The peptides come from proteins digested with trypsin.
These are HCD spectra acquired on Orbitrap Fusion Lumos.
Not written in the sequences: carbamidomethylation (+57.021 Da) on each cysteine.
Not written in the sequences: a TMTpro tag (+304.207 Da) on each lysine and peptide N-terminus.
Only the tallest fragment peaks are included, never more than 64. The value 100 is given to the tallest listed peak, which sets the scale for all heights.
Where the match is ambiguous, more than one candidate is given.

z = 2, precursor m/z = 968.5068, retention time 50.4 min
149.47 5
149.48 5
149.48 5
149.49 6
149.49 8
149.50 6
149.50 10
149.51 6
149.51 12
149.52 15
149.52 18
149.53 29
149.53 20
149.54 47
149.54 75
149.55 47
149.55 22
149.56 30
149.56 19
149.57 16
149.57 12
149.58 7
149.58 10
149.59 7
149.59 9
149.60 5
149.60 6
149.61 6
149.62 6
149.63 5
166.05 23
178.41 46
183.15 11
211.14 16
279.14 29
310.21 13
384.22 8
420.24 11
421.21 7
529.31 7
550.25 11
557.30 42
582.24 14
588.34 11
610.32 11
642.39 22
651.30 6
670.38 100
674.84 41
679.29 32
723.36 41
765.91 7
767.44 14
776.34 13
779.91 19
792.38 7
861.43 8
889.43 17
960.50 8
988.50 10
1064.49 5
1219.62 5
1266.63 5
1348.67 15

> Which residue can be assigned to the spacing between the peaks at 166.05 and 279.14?
The interval measures 113.09 and matches leucine or isoleucine (L/I), residue mass 113.08.

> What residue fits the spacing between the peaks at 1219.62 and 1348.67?
gap=129.05; residue=glutamate (E); residue mass=129.04

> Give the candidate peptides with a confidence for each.
DHLPPPEEEPLVLM[Oxidation]
Confidence: 0.99

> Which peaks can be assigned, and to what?
166.05 y1; 279.14 y2; 310.21 int. PLV; 420.24 b1; 421.21 int. PPPE; 529.31 a2; 550.25 int. PPPEE; 557.30 b2; 582.24 int. PPEEE; 588.34 y5; 610.32 b8(2+); 642.39 a3; 670.38 b3; 674.84 b9(2+); 679.29 int. PPPEEE; 723.36 b10(2+); 767.44 b4; 779.91 b11(2+); 1219.62 b8; 1266.63 y11; 1348.67 b9